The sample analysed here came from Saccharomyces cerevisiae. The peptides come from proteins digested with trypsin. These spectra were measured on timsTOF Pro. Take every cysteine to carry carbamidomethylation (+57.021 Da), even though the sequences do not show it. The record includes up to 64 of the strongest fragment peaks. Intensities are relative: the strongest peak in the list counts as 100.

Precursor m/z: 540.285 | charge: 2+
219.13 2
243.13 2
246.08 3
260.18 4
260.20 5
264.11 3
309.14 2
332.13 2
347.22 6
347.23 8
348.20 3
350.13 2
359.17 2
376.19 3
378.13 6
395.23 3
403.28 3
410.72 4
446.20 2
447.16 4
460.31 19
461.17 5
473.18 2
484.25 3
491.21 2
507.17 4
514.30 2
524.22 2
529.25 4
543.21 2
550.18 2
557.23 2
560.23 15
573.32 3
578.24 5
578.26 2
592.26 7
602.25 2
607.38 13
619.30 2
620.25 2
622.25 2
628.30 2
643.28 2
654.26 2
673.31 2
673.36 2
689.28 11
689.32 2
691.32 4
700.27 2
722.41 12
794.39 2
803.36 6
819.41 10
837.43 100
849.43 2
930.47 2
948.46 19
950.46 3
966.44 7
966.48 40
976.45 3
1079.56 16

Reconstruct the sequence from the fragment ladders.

Precursor m/z 540.285 at 2+ works out to 1078.555 Da neutral mass.

From a start of water plus a proton (19.018), the y ions read from the C-terminal end:
y2 260.20: +241.18 = a mass that would fit K + L/I
y3 347.23: +87.03 = S
y4 460.31: +113.08 = L/I
y5 607.38: +147.07 = F
y6 722.41: +115.03 = D
y7 837.43: +115.02 = D
y8 966.48: +129.05 = E
The whole peptide (MH+) lies 113.08 above the last y ion, matching L/I

Series: b; read from: N-terminus; start: a proton (1.007):
b2 243.13: +242.12 = a mass that would fit E + L/I, or K + N
b? 620.25: +377.12 = unidentified residues

Result: LEDDFLS[gap 241.18], incomplete where a mass is shown. L = Leu or Ile.

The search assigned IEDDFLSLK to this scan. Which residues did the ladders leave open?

The gap of 241.18 is LK, calculated 241.179.
Its calculated mass is 1078.555 Da, and the precursor gives 1078.555.

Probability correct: 99%
Marked peaks: y2 (260.20), y3 (347.23), y4 (460.31), y5 (607.38), y6 (722.41), y7 (837.43), y8 (966.48), b2 (243.13), b5 (620.25), y7-H2O (819.41), y8-H2O (948.46), b5-H2O (602.25), a5 (592.26), precursor (1079.56), DDF internal (378.13), EDDF internal (507.17)